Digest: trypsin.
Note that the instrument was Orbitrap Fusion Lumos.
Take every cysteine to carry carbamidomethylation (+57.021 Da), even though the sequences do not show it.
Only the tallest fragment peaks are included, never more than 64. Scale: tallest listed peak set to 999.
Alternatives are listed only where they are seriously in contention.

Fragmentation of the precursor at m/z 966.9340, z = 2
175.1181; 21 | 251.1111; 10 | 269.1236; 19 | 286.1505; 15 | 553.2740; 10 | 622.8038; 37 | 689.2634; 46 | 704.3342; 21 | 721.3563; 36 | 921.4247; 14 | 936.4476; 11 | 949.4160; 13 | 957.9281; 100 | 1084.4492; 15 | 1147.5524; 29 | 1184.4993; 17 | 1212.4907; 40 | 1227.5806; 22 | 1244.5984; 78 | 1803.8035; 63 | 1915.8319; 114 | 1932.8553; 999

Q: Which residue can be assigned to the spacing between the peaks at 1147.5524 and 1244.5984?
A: The gap equals 97.0460 and corresponds to proline (P), which has a residue mass of 97.0528.

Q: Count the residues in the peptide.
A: Number of residues: 16.

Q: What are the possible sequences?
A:
1) ERECNPPNSQPASYQR (prob. 0.99)

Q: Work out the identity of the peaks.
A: 1932.86: precursor; 957.93: precursor-H2O(2+); 1244.60: y11; 1803.80: y15; 689.26: b5; 1212.49: b10; 622.80: y11(2+); 721.36: y6; 1147.55: y10; 1227.58: y11-NH3; 175.12: y1; 704.33: y6-NH3; 269.12: b2-NH3; 1184.50: a10; 1084.45: b9; 286.15: b2; 936.45: y8; 553.27: y4